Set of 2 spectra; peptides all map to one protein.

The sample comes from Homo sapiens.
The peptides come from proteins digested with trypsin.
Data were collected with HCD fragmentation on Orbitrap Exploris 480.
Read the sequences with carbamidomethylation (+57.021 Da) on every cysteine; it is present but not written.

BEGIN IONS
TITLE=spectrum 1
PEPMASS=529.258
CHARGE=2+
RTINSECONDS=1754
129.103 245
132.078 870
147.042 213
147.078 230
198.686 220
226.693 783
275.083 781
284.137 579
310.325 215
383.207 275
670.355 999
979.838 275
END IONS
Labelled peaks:
| m/z | ion |
|---|---|
| 147.08 | y1 |
| 284.14 | y2 |
| 383.21 | y3 |
| 670.36 | y6 |
| 275.08 | b2 |
Likeliest peptide: NCISTVVHQ (very high)

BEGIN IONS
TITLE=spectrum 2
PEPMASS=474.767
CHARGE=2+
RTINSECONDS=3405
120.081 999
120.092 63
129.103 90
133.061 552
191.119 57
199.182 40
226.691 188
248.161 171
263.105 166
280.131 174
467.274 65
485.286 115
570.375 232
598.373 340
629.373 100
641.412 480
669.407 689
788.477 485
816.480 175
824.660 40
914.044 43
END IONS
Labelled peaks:
| m/z | ion |
|---|---|
| 133.06 | y1 |
| 280.13 | y2 |
| 485.29 | b5 |
| 598.37 | b6 |
| 669.41 | b7 |
| 816.48 | b8 |
| 263.11 | y2-17 |
| 191.12 | b4-17^2+ |
| 467.27 | b5-18 |
| 570.38 | a6 |
| 641.41 | a7 |
| 120.08 | imm. F |
Likeliest peptide: RLGASLAFN (very high)

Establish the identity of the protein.
DNA-dependent protein kinase catalytic subunit (PRKDC, P78527).